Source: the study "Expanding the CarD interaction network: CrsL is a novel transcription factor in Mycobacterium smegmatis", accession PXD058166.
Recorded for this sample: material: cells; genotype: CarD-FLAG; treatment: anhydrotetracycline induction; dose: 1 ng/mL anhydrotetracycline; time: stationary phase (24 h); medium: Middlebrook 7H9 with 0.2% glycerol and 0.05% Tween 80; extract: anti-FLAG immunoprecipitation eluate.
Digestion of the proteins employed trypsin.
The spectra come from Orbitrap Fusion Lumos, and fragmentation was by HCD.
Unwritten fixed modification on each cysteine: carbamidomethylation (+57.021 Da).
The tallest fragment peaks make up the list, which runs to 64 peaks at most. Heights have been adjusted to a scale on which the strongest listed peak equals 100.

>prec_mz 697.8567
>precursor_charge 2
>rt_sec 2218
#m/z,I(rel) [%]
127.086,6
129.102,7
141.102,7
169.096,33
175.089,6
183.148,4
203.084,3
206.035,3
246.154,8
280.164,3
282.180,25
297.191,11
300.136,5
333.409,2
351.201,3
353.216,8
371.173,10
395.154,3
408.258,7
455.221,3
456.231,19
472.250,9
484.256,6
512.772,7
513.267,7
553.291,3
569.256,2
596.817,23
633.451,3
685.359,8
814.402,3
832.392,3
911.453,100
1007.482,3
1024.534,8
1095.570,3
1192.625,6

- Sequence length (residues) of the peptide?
  13 residues in total.

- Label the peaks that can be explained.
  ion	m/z
y2 +AR	246.154
y4 +PE	472.250
y6 +NV	685.359
y7 +E	814.402
y8 +P	911.453
y8^2	456.231
y9 +L	1024.534
y9^2	512.772
y10 +A	1095.570
y11 +P	1192.625
y11^2	596.817
b2 +AM	203.084
b3 +P	300.136
b4 +A	371.173
b5 +L	484.256
y4-17	455.221
a2	175.089
int. PA-28	141.102
int. PA	169.096
int. PAL	282.180

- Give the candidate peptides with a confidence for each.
  AMPALPENVPEAR 0.99

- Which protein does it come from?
  DNA-binding response regulator PhoP (phoP, A0R4L1), residues 2 to 14.

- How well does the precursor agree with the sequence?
  With a calculated m/z of 697.8585, the error comes to -2.5 ppm.

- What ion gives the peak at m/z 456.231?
  m/z 456.231 = y8^2; the last 8 residues (PENVPEAR), charge 2+.